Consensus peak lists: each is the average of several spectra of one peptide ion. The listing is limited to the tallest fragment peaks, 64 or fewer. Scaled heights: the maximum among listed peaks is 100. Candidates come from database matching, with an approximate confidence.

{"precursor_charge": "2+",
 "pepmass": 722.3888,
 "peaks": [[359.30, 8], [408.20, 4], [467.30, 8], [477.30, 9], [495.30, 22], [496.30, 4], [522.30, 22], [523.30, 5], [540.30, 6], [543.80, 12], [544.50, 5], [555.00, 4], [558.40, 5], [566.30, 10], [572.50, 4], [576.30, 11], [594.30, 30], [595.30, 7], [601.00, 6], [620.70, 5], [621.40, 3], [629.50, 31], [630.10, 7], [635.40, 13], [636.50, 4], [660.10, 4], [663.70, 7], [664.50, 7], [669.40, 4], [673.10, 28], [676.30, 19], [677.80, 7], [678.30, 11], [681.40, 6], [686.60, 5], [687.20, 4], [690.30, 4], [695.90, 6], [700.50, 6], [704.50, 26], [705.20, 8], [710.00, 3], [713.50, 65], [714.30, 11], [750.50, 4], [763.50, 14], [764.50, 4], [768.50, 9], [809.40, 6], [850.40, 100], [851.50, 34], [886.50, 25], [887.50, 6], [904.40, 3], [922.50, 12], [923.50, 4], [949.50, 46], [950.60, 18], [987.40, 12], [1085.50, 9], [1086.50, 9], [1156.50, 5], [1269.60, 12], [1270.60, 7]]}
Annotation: y3 +AIR (359.30), y4 +Y (522.30), y5 +I (635.40), y6 +Q (763.50), y7 +S (850.40), y8 +V (949.50), y9 +H (1086.50), y10²⁺ +G (572.50), y11²⁺ +G (601.00), y12²⁺ +G (629.50), y13²⁺ +S (673.10), b6 (495.30), b7 +V (594.30), b8 +S (681.40), b9 +Q (809.40), b10 +I (922.50), b11 +Y (1085.50), b12 +A (1156.50), b13 +I (1269.60), b6-H2O (477.30), b7-H2O (576.30), b10-H2O (904.40), a6 (467.30), a7 (566.30), precursor-H2O²⁺ (713.50), b6 M+1 (496.30), y4 M+1 (523.30), b7 M+1 (595.30), y5 M+1 (636.50), y6 M+1 (764.50), y7 M+1 (851.50), b10 M+1 (923.50), y8 M+1 (950.60), b13 M+1 (1270.60)
Possible sequences:
1) VSGGGHVSQIYAIR (confident, 99%)
Modifications: none
Elemental formula: C63H102N20O19
Residues whose order the peaks leave open: none

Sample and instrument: Sample species: Schizosaccharomyces pombe. Frag. method: CID. Fragment m/z values are accurate only to about 0.5.